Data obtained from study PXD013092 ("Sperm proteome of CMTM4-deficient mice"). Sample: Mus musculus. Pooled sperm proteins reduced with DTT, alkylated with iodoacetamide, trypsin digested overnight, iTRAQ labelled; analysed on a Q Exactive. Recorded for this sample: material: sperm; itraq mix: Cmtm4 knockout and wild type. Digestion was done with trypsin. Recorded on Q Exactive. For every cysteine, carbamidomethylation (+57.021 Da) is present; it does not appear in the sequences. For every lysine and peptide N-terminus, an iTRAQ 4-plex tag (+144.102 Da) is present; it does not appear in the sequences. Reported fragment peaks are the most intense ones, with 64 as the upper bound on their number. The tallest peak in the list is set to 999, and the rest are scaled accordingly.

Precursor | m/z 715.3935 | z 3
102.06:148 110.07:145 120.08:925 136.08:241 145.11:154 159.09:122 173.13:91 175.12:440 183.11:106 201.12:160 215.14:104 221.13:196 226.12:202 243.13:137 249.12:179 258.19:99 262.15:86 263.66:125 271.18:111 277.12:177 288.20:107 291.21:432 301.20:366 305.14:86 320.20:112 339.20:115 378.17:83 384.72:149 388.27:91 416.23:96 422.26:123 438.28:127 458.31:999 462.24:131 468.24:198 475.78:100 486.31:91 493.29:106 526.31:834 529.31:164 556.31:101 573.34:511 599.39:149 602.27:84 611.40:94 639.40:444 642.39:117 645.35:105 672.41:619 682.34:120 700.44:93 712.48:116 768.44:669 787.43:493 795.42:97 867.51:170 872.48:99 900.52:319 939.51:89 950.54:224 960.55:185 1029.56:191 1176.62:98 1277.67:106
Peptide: GVPQIEVTFEIDVN[Deamidated]GILR
P(correct): 50%
Not ruled out: GVPQIEVTFEIDVN[Deamidated]GIIR [50%]
These differ only by I and L, which have the same mass.
Observed mass: 2143.159 Da
Peaks accounted for (top candidate): {"y1": 175.12, "y2": 288.20, "y4": 458.31, "y5": 573.34, "y6": 672.41, "y7": 787.43, "y8": 900.52, "y9": 1029.56, "y10": 1176.62, "y11": 1277.67, "b2": 301.20, "b4": 526.31, "b5": 639.40, "b6": 768.44, "b7": 867.51, "y2-NH3": 271.18, "y5-NH3": 556.31, "b8-H2O": 950.54, "a5": 611.40, "internal VT-CO": 173.13, "internal VT-H2O": 183.11, "internal VT": 201.12, "internal IE-CO": 215.14, "internal TF-CO": 221.13, "internal PQ": 226.12, "internal IE": 243.13, "internal TF": 249.12, "internal FE": 277.12, "internal PQI": 339.20, "internal TFE": 378.17, "internal PQIE": 468.24, "Imm-E": 102.06, "Imm-F": 120.08, "cleaved tag": 145.11}